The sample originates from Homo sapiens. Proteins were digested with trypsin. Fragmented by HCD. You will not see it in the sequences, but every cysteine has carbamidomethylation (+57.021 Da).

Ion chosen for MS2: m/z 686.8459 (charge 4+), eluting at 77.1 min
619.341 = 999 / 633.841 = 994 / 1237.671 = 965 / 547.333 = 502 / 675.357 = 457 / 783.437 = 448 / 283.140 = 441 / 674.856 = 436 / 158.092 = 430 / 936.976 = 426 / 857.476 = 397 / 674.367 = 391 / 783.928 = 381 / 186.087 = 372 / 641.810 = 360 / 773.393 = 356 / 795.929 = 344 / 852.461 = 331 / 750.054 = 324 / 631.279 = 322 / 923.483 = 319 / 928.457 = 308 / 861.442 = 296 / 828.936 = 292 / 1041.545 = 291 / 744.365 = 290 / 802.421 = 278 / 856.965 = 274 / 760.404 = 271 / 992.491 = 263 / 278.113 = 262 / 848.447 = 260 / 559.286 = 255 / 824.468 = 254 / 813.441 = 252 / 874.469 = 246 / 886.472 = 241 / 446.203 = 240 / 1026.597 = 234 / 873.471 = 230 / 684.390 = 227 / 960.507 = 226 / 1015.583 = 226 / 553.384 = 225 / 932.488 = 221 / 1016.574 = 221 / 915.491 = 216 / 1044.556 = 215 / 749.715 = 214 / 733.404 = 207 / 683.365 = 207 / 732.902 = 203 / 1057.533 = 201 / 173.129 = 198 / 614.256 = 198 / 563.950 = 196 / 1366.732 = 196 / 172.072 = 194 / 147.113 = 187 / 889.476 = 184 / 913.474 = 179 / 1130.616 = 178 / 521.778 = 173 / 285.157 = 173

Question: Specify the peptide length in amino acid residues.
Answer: Number of residues: 23.

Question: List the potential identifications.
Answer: NAPGQYIQCFTVQPVLDEHPRFK
Match probability: 99%

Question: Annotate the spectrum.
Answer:
* 147.113 = y1
* 158.092 = a2
* 186.087 = b2
* 283.140 = b3
* 446.203 = int PGQY
* 547.333 = y4
* 559.286 = int PGQYI
* 614.256 = b6-NH3
* 619.341 = y10²⁺
* 631.279 = b6
* 674.367 = y11-H2O²⁺
* 674.856 = y11-NH3²⁺
* 675.357 = y11-NH3²⁺ iso1
* 683.365 = y11²⁺
* 684.390 = y5
* 732.902 = y12²⁺
* 733.404 = y12²⁺ iso1
* 744.365 = b7
* 783.437 = y13²⁺
* 802.421 = y19³⁺
* 813.441 = y6
* 848.447 = y14-NH3²⁺
* 856.965 = y14²⁺
* 928.457 = y7
* 936.976 = y15²⁺
* 992.491 = y16-NH3²⁺
* 1041.545 = y8
* 1057.533 = y17²⁺
* 1237.671 = y10

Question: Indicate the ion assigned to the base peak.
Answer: You are looking at y10²⁺ at m/z 619.341, which corresponds to the last 10 residues (PVLDEHPRFK), charge 2+.

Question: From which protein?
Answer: Dedicator of cytokinesis protein 2 (DOCK2, Q92608), residues 1400 to 1422.

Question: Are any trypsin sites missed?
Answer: Yes: after R21 (1 in all).

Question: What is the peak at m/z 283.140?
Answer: What appears at m/z 283.140 is b3, namely the first 3 residues (NAP), charge 1+.